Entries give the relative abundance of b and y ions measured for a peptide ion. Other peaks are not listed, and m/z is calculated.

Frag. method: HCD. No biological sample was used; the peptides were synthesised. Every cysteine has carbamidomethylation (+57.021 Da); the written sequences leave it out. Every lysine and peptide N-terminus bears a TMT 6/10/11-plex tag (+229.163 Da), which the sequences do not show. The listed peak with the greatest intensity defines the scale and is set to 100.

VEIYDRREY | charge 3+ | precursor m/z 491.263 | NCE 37
182.0812 5 y1
312.1666 28 y4++
329.2386 23 b1
369.6801 11 y5++
458.2812 100 b2
467.2249 4 y3
507.7538 4 y7++
571.3653 39 b3
572.2751 5 y8++
623.3260 11 y4
734.4286 7 b4
849.4556 20 b5

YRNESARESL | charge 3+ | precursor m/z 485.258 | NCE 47
132.1019 100 y1
219.1339 56 y2
275.1710 65 b2++
332.1924 32 b3++
348.1765 4 y3
393.2336 100 b1
396.7137 83 b4++
440.2297 79 b5++
475.7483 57 b6++
549.3347 12 b2
575.3148 48 y5
662.3468 73 y6
791.3893 23 y7
879.4522 8 b5
905.4323 37 y8
950.4893 12 b6
1061.5334 9 y9

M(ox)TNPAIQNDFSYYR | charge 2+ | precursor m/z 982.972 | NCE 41
175.1190 50 y1
338.1823 13 y2
588.2776 6 y4
592.2962 7 b3
735.3461 100 y5
760.3861 7 b5
850.3730 6 y6
964.4159 6 y7
1092.4745 7 y8
1205.5586 15 y9
1276.5957 7 y10
1373.6484 46 y11
1487.6914 28 y12
1588.7390 15 y13

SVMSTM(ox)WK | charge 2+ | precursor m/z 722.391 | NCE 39
317.2022 100 b1
376.2757 79 y1
416.2707 93 b2
547.3112 64 b3
562.3550 57 y2
634.3431 43 b4
735.3909 43 b5
882.4263 7 b6

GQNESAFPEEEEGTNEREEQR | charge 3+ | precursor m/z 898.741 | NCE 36
175.1190 47 y1
287.1917 15 b1
303.1775 96 y2
359.1855 35 y5++
415.2502 19 b2
423.7068 5 y6++
432.2201 19 y3
480.7283 4 y7++
529.2932 20 b3
531.2521 3 y8++
559.7629 59 y9++
561.2627 15 y4
624.2842 31 y10++
658.3358 31 b4
688.8055 25 y11++
717.3638 9 y5
745.3678 36 b5
753.3268 23 y12++
816.4049 100 b6
817.8481 1 y13++
846.4064 2 y6
866.3745 30 y14++
939.9086 13 y15++
960.4493 2 y7
963.4733 99 b7
975.4272 7 y16++
1018.9432 22 y17++
1060.5261 1 b8
1067.4797 5 b17++
1083.4645 9 y18++
1118.5184 14 y9
1132.0011 11 b18++
1140.4860 11 y19++
1189.5687 14 b9
1196.5223 36 b19++
1204.5153 3 y20++
1247.5610 8 y10
1260.5516 22 b20++
1318.6113 8 b10
1376.6036 2 y11
1447.6538 7 b11
1505.6462 2 y12
1576.6964 8 b12
1731.7416 2 y14

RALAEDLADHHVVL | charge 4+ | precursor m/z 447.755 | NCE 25
132.1019 17 y1
231.1703 7 y2
385.7397 1 b5++
441.2402 2 b10+++
452.2560 2 y8++
486.9265 100 b11+++
499.7953 9 b7++
519.9493 80 b12+++
535.3138 3 b8++
552.9722 34 b13+++
592.8273 22 b9++
661.3568 42 b10++
729.8862 3 b11++
1184.6472 1 b9

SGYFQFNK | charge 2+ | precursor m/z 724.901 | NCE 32
317.2022 56 b1
374.2237 41 b2
376.2757 85 y1
490.3187 89 y2
537.2870 100 b3
538.2924 14 y6++
637.3871 89 y3
684.3555 72 b4
765.4457 75 y4
812.4140 100 b5
912.5141 75 y5
959.4824 48 b6
1073.5254 58 b7
1075.5774 30 y6
1132.5989 61 y7

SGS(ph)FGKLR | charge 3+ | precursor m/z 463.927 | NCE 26
175.1190 13 y1
288.2030 3 y2
317.2022 2 b1
323.2341 3 y3++
351.7448 9 y4++
425.2790 100 y5++
541.2220 2 b3
551.7886 3 b6++
608.3306 7 b7++